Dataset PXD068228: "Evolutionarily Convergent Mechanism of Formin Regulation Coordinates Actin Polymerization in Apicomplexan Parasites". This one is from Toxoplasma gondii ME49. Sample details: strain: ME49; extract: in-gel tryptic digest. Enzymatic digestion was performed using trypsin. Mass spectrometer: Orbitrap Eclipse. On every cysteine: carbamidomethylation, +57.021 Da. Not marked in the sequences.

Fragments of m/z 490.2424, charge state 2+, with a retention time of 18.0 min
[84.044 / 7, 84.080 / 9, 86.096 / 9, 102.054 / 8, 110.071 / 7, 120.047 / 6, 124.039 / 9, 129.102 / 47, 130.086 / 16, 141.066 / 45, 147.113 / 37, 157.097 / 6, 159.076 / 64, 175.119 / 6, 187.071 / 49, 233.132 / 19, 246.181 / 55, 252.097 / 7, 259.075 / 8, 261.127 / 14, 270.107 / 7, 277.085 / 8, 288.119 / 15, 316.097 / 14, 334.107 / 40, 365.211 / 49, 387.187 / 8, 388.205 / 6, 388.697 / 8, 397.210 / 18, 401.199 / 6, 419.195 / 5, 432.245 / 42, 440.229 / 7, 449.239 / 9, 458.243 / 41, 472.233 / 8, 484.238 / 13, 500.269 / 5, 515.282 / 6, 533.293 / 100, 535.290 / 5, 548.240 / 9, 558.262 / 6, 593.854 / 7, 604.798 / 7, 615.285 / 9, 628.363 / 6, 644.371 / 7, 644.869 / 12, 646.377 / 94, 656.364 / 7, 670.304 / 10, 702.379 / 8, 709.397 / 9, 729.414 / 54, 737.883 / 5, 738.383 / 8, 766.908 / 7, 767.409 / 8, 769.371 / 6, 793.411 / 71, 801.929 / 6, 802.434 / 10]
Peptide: GEM(ox)LTGEVK (very high, 99%)
PTMs: oxidation on M3
Molecular formula: C40H70N10O16S
Theoretical neutral mass: 978.4692 Da
Cleavages seen: 6 of 8
Source protein: Tryptophan--tRNA ligase, cytoplasmic (TGME49_288360, A0A125YPR4)
Protein positions: 639-647
Protein's organism: Toxoplasma gondii
Observed mass: 978.470 Da
Residues whose order the peaks leave open: G1-E2, G6-E7
Matched peaks:
[84.044 / 7 = imm(E-H2O), 84.080 / 9 = imm(K-NH3), 86.096 / 9 = imm(L/I), 102.054 / 8 = imm(E), 110.071 / 7 = unassigned, 120.047 / 6 = unassigned, 124.039 / 9 = unassigned, 129.102 / 47 = y1-H2O, 130.086 / 16 = y1-NH3, 141.066 / 45 = unassigned, 147.113 / 37 = y1, 157.097 / 6 = unassigned, 159.076 / 64 = a2, 175.119 / 6 = unassigned, 187.071 / 49 = b2, 233.132 / 19 = int. M(ox)L-CO, 246.181 / 55 = y2, 252.097 / 7 = unassigned, 259.075 / 8 = int. EM(ox)-H2O, 261.127 / 14 = int. M(ox)L, 270.107 / 7 = b3-CH4SO, 277.085 / 8 = int. EM(ox), 288.119 / 15 = int. TGE, 316.097 / 14 = b3-H2O, 334.107 / 40 = b3, 365.211 / 49 = y7-CH4SO++, 387.187 / 8 = int. TGEV, 388.205 / 6 = y7-H2O++, 388.697 / 8 = y7-NH3++, 397.210 / 18 = y7++, 401.199 / 6 = unassigned, 419.195 / 5 = int. M(ox)LTG, 432.245 / 42 = y4, 440.229 / 7 = unassigned, 449.239 / 9 = unassigned, 458.243 / 41 = parent-CH4SO++, 472.233 / 8 = unassigned, 484.238 / 13 = b5-CH4SO, 500.269 / 5 = unassigned, 515.282 / 6 = y5-H2O, 533.293 / 100 = y5, 535.290 / 5 = unassigned, 548.240 / 9 = b5, 558.262 / 6 = unassigned, 593.854 / 7 = unassigned, 604.798 / 7 = unassigned, 615.285 / 9 = unassigned, 628.363 / 6 = y6-H2O, 644.371 / 7 = unassigned, 644.869 / 12 = unassigned, 646.377 / 94 = y6, 656.364 / 7 = unassigned, 670.304 / 10 = b7-CH4SO, 702.379 / 8 = unassigned, 709.397 / 9 = unassigned, 729.414 / 54 = y7-CH4SO, 737.883 / 5 = unassigned, 738.383 / 8 = unassigned, 766.908 / 7 = unassigned, 767.409 / 8 = unassigned, 769.371 / 6 = b8-CH4SO, 793.411 / 71 = y7, 801.929 / 6 = unassigned, 802.434 / 10 = unassigned]